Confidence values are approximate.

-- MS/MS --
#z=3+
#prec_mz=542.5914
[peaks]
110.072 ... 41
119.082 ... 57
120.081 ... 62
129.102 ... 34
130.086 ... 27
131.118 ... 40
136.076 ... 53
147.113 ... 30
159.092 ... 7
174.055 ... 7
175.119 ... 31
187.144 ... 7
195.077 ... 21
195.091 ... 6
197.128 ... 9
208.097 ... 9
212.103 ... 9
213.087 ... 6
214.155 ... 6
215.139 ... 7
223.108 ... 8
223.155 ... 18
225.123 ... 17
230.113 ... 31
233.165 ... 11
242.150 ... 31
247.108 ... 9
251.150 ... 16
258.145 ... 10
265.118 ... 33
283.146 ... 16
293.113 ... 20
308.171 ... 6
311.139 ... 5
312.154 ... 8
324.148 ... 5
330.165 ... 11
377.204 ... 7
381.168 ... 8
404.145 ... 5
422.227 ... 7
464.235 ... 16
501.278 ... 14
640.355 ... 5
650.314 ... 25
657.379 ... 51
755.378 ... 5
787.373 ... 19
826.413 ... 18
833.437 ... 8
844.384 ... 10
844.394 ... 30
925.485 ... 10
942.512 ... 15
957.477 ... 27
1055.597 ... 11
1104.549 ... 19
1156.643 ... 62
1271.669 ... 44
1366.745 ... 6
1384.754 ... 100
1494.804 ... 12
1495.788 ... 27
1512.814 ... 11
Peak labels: 110.072 = imm H | 120.081 = imm F | 129.102 = y1-H2O | 130.086 = y1-NH3 | 136.076 = imm Y | 147.113 = y1 | 159.092 = imm W | 212.103 = b2-H2O | 213.087 = b2-NH3 | 230.113 = b2 | 258.145 = y2-H2O | 308.171 = internal LGH | 377.204 = y3 | 381.168 = internal GHW | 464.235 = y4 | 650.314 = y5 | 787.373 = y6 | 844.394 = y7 | 957.477 = y8 | 1104.549 = y9
Possible peptides:
1. TQEYFLGHWSTEK [99%]
Formula: C75H104N18O23
Calculated mass: 1624.7522 Da
Share of listed intensity explained: 36%
Bonds covered: 9 of 12
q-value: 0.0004
Measured neutral mass: 1624.752 Da

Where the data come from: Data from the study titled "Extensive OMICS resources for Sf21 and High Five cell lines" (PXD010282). The study's record names Spodoptera frugiperda and Trichoplusia ni. Recorded for this sample: strain: Sf21; material: cells; extract: tryptic peptides, high pH reversed-phase prefractionated; method: MaxQuant Andromeda peak list, HCD FTMS. The sample was digested using trypsin. The software merged each recognised isotope cluster into one peak at charge 1.